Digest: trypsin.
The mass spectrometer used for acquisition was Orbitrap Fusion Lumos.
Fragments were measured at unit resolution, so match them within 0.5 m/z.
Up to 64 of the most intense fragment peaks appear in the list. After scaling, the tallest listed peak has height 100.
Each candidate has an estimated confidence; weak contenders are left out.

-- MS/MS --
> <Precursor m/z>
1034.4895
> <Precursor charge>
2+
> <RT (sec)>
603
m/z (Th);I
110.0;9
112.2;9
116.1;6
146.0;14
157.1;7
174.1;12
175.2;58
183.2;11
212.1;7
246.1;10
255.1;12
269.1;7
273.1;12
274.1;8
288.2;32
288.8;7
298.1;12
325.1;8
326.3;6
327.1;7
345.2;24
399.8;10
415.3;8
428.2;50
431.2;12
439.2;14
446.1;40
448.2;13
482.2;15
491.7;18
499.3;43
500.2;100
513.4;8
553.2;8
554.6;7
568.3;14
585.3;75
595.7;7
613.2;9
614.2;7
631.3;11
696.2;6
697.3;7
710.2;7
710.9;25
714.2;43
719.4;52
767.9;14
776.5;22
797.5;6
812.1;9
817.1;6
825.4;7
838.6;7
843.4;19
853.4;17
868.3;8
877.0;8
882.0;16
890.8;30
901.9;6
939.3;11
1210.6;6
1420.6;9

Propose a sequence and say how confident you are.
{"(+42.01)-MNGTANPLLDREEHC(+57.02)LR": 0.99}

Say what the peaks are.
110.0  Imm-H
146.0  a1
157.1  y1-H2O
174.1  b1
175.2  y1
288.2  y2
327.1  b3-H2O
345.2  b3
428.2  b4-H2O
431.2  y3-NH3
446.1  b4
448.2  y3
499.3  b5-H2O
500.2  b5-NH3
568.3  y4-NH3
585.3  y4
613.2  b6-H2O
631.3  b6
697.3  y5-NH3
710.2  b7-H2O
714.2  y5
719.4  y11^2
776.5  y12^2
812.1  y13^2
825.4  y6-H2O
843.4  y6
853.4  y14-H2O^2
882.0  y15-H2O^2 or b15-H2O^2
890.8  y15^2 or b15^2
1210.6  y9-NH3
1420.6  y11-NH3

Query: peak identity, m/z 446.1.
mz=446.1; ion=b4; description=the first 4 residues (MNGT), charge 1+